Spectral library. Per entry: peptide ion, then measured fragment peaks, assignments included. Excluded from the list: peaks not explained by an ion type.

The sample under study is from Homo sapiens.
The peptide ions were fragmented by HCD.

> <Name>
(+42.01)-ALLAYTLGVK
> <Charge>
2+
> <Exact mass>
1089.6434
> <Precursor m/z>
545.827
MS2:
[129.102,34] (y1-H2O)
[130.086,17] (y1-NH3)
[136.075,37] (Imm-Y)
[147.113,81] (y1)
[199.144,999] (a2)
[199.179,44] (int. LL-CO)
[209.127,54] (b2-H2O)
[215.139,15] (int. TL)
[227.139,579] (b2)
[227.173,42] (int. LL)
[235.109,16] (int. AY)
[246.180,45] (y2)
[303.202,93] (y3)
[336.153,30] (int. AYT)
[340.223,113] (b3)
[411.261,27] (b4)
[416.286,62] (y4)
[435.225,29] (int. YTLG)
[449.242,36] (int. LAYT)
[517.334,106] (y5)
[680.396,250] (y6)
[751.434,723] (y7)
[864.517,793] (y8)
[977.606,86] (y9)
Posterior probability: 0.99

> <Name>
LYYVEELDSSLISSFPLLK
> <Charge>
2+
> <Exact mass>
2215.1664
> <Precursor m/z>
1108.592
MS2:
[120.081,58] (Imm-F)
[130.086,63] (y1-NH3)
[136.076,729] (Imm-Y)
[147.113,110] (y1)
[211.145,77] (int. PL)
[229.117,84] (int. VE)
[235.143,137] (int. YV-CO)
[249.159,454] (a2)
[260.196,86] (y2)
[263.140,121] (int. YV)
[277.155,912] (b2)
[327.134,104] (int. YY)
[440.218,750] (b3)
[470.332,999] (y4)
[521.226,71] (int. YVEE)
[539.290,213] (b4)
[617.397,244] (y5)
[704.432,93] (y6)
[791.462,693] (y7)
[797.364,141] (b6)
[904.552,234] (y8)
[1104.647,126] (y10)
[1191.695,271] (y11)
[1306.705,364] (y12)
[1419.790,275] (y13)
[1548.821,280] (y14)
[1677.881,134] (y15)
Posterior probability: 0.99

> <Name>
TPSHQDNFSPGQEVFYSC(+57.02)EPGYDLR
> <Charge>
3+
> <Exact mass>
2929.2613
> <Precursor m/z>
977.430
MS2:
[120.081,142] (Imm-F)
[136.076,96] (Imm-Y)
[175.119,467] (y1)
[258.109,69] (int. QE)
[283.140,478] (int. PGQ)
[288.203,749] (y2)
[370.174,90] (int. SPGQ)
[412.183,591] (int. PGQE)
[433.173,105] (int. PGYD)
[505.230,149] (y8^2)
[511.251,159] (int. PGQEV)
[623.319,70] (y5)
[648.788,111] (b12^2)
[703.347,82] (y6-NH3)
[704.302,107] (b13-H2O^2)
[704.803,112] (b13-H2O^2 iso1)
[713.306,242] (b13^2)
[720.367,999] (y6)
[762.845,89] (b14^2)
[780.333,112] (b7)
[849.416,134] (y7)
[927.396,176] (b8)
[996.416,301] (b9-H2O)
[1009.440,376] (y8)
[1014.428,757] (b9)
[1096.473,659] (y9)
[1168.519,72] (b11)
[1259.537,470] (y10)
[1406.604,540] (y11)
[1505.671,161] (y12)
Posterior probability: 0.99

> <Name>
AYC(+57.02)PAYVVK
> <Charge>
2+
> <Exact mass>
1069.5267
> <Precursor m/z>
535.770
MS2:
[129.102,66] (y1-H2O)
[130.086,61] (y1-NH3)
[133.043,925] (Imm-C(cam))
[136.075,879] (Imm-Y)
[141.102,28] (int. PA-CO)
[147.112,143] (y1)
[169.097,119] (int. PA)
[207.112,999] (a2)
[228.171,16] (y2-H2O)
[230.094,18] (int. C(+57.02)P-CO)
[235.107,276] (b2)
[235.141,21] (int. YV-CO)
[246.180,124] (y2)
[258.089,22] (int. C(+57.02)P)
[263.138,29] (int. YV)
[296.105,17] (int. YC(+57.02)-CO)
[324.100,51] (int. YC(+57.02))
[329.127,126] (int. C(+57.02)PA)
[332.159,331] (int. PAY)
[334.174,31] (int. AYV)
[338.704,65] (y6^2)
[345.248,100] (y3)
[362.204,16] (int. YVV)
[367.142,20] (a3)
[395.137,120] (b3)
[418.719,232] (y7^2)
[431.228,353] (int. PAYV)
[464.195,40] (a4)
[492.189,129] (b4)
[508.311,116] (y4)
[530.296,141] (int. PAYVV)
[579.348,118] (y5)
[676.401,857] (y6)
[819.407,54] (y7-NH3)
[836.431,400] (y7)
Posterior probability: 0.99

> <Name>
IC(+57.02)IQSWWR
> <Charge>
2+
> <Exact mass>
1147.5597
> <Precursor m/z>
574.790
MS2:
[101.072,115] (Imm-Q)
[133.043,106] (Imm-C(cam))
[158.093,42] (y1-NH3)
[159.092,82] (Imm-W)
[175.119,240] (y1)
[242.151,57] (int. IQ)
[246.128,472] (a2)
[274.123,776] (b2)
[344.172,35] (y2-NH3)
[361.199,111] (y2)
[387.208,64] (b3)
[402.182,59] (int. C(+57.02)IQ)
[518.247,74] (y7^2)
[547.278,107] (y3)
[634.312,391] (y4)
[744.364,63] (y5-H2O)
[745.344,89] (y5-NH3)
[762.370,679] (y5)
[875.455,999] (y6)
[1035.486,425] (y7)
Posterior probability: 0.99